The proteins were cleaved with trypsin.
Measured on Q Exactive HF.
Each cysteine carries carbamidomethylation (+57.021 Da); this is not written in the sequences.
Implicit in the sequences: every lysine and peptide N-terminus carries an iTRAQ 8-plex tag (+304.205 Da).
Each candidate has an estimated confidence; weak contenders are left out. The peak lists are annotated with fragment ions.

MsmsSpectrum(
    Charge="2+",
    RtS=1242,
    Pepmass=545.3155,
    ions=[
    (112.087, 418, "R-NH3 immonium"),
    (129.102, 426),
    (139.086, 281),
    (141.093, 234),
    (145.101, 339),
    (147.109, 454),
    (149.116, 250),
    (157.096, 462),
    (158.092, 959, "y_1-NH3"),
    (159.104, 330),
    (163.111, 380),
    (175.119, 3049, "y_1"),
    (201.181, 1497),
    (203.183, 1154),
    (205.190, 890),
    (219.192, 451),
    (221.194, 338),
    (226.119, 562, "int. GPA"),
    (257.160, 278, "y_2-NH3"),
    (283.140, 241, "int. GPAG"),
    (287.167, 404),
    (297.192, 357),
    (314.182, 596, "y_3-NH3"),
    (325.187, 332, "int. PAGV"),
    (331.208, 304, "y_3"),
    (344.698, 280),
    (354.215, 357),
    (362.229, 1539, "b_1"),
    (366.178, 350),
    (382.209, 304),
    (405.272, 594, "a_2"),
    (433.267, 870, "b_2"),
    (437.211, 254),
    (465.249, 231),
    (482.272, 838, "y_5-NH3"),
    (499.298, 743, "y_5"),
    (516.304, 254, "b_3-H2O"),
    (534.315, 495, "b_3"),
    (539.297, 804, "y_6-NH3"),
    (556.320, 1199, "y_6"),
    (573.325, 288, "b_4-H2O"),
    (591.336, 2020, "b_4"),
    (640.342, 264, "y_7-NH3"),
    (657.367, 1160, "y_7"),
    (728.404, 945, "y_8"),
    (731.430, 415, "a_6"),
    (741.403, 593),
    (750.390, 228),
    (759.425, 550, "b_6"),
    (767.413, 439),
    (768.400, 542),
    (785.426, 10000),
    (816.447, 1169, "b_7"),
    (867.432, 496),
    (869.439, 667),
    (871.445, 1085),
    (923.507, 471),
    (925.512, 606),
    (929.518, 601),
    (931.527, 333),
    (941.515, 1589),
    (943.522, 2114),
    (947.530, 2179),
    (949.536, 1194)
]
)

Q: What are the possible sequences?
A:
1. GATGPAGVR, 0.99

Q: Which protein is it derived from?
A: Collagen type I alpha 2 chain (COL1A2, A0A452G3V6), residues 282 to 290; it is shared, with other genes numbering 6.

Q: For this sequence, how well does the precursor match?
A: Computed m/z 545.3195, giving -7.4 ppm error.

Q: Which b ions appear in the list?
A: b1, b2, b3, b4, b6 and b7.

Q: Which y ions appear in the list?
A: y1, y3, y5, y6, y7 and y8.